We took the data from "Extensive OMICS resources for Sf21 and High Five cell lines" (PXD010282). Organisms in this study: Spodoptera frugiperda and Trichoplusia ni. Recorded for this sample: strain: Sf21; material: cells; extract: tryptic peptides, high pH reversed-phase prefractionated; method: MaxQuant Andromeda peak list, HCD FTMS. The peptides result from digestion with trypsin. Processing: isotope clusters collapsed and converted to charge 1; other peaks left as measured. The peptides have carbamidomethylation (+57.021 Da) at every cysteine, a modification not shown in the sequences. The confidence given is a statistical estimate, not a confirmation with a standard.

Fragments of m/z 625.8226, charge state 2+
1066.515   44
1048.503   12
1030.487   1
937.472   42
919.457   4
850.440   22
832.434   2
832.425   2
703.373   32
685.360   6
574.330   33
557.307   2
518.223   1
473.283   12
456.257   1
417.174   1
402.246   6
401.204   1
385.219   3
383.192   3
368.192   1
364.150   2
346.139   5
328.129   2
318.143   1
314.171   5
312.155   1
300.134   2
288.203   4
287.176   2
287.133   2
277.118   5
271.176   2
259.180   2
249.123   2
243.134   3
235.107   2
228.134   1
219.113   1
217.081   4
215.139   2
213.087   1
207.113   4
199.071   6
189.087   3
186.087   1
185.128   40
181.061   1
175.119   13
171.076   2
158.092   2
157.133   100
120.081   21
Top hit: AIESFETANLR (prob. 0.99)
Chemical formula: C54H87N15O19
Precursor error: +0.3 ppm
Matched intensity: 95%
Bonds covered: 9 of 10
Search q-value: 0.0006
Order taken from the database: A1-I2
Peak identities: 120.08 immonium F, 157.13 a2, 158.09 y1-NH3, 175.12 y1, 185.13 b2, 186.09 int AN, 189.09 int ES-CO, 199.07 int ES-H2O, 207.11 int SF-CO, 215.14 int IE-CO, 217.08 int ES, 228.13 int NL, 235.11 int SF, 243.13 int IE, 249.12 int FE-CO, 271.18 y2-NH3, 277.12 int FE, 287.13 int TAN, 288.20 y2, 314.17 b3, 346.14 int ESF-H2O, 364.15 int ESF, 383.19 b4-H2O, 385.22 y3-NH3, 401.20 b4, 402.25 y3, 456.26 y4-NH3, 473.28 y4, 557.31 y5-NH3, 574.33 y5, 685.36 y6-H2O, 703.37 y6, 832.43 y7-H2O, 850.44 y7, 919.46 y8-H2O, 937.47 y8, 1048.50 y9-H2O, 1066.52 y9